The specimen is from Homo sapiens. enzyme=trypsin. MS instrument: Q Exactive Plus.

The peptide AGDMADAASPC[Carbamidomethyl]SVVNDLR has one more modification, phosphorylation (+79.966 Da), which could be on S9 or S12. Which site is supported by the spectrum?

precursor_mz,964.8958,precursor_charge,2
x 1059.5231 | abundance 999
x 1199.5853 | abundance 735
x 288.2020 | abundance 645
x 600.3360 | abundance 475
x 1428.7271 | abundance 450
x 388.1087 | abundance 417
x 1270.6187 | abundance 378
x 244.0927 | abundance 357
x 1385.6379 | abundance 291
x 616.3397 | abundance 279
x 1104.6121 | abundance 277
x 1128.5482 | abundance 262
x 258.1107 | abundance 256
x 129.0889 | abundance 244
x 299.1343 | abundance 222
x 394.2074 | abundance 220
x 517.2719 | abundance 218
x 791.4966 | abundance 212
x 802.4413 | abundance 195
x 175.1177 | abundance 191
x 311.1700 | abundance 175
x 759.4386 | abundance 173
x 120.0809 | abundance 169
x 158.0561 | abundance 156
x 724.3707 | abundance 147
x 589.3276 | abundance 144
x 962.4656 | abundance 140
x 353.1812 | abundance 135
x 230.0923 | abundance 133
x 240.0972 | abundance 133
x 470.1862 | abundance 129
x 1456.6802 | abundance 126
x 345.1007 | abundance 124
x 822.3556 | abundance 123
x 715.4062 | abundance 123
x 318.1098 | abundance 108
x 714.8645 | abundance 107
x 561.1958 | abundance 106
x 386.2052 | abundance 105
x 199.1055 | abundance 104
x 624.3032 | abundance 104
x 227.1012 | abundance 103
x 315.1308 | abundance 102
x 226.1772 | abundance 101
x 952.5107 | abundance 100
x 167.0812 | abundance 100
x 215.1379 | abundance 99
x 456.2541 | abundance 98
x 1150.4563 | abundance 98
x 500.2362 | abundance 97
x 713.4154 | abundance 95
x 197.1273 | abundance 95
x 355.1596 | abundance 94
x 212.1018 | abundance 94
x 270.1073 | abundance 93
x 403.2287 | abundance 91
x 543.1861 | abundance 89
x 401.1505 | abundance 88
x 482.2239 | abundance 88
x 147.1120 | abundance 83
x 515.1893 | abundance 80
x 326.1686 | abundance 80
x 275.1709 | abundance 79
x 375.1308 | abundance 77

S9 carries the modification: AGDMADAAS[Phospho]PC[Carbamidomethyl]SVVNDLR. Fits S9, not S12: y7 at 802.4413, y8 at 962.4656 and y9 at 1059.5231.

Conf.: firm, 99%
Explained peaks:
* 175.1177 = y1 +R
* 288.2020 = y2 +L
* 403.2287 = y3 +D
* 517.2719 = y4 +N
* 616.3397 = y5 +V
* 715.4062 = y6 +V
* 802.4413 = y7 +S
* 962.4656 = y8 +C[Carbamidomethyl]
* 1059.5231 = y9 +P
* 244.0927 = b3 +AGD
* 375.1308 = b4 +M
* 561.1958 = b6 +AD
* 386.2052 = y3-NH3
* 1128.5482 = y10-H3PO4
* 1199.5853 = y11-H3PO4
* 1270.6187 = y12-H3PO4
* 1385.6379 = y13-H3PO4
* 1456.6802 = y14-H3PO4
* 543.1861 = b6-H2O
* 318.1098 = int. DMA